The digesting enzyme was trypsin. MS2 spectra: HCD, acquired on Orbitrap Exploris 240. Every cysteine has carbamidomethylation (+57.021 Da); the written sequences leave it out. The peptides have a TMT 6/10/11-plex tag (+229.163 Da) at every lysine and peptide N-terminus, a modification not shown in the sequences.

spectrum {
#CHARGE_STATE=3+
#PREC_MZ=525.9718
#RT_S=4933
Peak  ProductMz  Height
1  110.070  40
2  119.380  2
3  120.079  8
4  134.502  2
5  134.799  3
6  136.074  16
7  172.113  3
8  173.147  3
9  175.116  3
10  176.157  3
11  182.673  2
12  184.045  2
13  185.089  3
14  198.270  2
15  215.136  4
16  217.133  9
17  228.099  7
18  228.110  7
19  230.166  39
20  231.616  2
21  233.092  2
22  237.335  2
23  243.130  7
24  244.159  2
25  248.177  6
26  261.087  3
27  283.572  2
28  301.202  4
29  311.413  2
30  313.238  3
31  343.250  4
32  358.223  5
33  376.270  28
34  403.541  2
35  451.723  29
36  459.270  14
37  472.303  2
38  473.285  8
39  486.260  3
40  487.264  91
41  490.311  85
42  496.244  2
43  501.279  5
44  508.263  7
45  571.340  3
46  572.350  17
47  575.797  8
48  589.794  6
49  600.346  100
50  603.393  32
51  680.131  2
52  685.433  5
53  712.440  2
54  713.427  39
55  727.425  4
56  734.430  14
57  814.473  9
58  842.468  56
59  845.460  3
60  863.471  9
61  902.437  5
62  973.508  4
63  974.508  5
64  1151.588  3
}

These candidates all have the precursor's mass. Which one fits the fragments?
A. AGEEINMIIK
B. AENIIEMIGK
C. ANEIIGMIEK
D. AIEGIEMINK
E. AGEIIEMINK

(E)

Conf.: confident
Fragment assignments:
376.270 → y1+
490.311 → y2+
603.393 → y3+
734.430 → y4+
863.471 → y5+
301.202 → b1+
358.223 → b2+
487.264 → b3+
600.346 → b4+
713.427 → b5+
842.468 → b6+
973.508 → b7+
472.303 → y2-H2O+
473.285 → y2-NH3+
845.460 → y5-H2O+
459.270 → a3+
572.350 → a4+
685.433 → a5+
814.473 → a6+
215.136 → int. EI-CO
233.092 → int. EM-CO
243.130 → int. EI
261.087 → int. EM
230.166 → cleaved tag
974.508 → b7+ 13C